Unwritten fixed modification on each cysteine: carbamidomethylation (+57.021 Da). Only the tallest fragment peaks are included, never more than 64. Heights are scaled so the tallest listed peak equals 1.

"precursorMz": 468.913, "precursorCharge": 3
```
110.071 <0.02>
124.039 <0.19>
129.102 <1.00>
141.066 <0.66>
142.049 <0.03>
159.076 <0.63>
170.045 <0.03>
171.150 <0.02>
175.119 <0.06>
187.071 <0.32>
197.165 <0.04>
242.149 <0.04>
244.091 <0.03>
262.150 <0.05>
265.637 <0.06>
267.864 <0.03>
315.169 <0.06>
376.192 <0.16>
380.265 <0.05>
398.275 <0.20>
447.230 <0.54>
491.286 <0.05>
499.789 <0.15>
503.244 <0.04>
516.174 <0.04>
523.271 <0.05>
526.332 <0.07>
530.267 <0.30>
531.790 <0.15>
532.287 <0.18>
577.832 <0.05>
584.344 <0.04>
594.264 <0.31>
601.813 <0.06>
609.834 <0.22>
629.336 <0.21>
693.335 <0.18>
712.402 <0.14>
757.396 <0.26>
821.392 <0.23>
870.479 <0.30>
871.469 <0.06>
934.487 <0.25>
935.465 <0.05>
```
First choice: GEGVKLQVM[Oxidation]ANSR, probability 99%
Modified residues: oxidation on M9; Calculated monoisotopic mass: 1403.7191 Da; Intensity explained: 64%; Backbone bonds with an ion: 11 of 12; Protein match: Lysine--tRNA ligase (KARS1, Q15046)
Assigned peaks: 159.08 (a2), 447.23 (y4), 187.07 (b2), 594.26 (y5), 870.48 (y8-CH4SO), 530.27 (y5-CH4SO), 757.40 (y7-CH4SO), 934.49 (y8), 821.39 (y7), 609.83 (y11(2+)), 629.34 (y6-CH4SO), 398.28 (internal-GVKL), 693.34 (y6), 376.19 (y3), 531.79 (y9(2+)), 499.79 (y9-CH4SO(2+)), 712.40 (b7), 175.12 (y1), 577.83 (y11-CH4SO(2+)), 262.15 (y2), 523.27 (y9-NH3(2+)), 584.34 (b6), 242.15 (internal-LQ), 244.09 (b3)

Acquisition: Sample: Homo sapiens. Digest: trypsin. MS/MS fragmentation: HCD.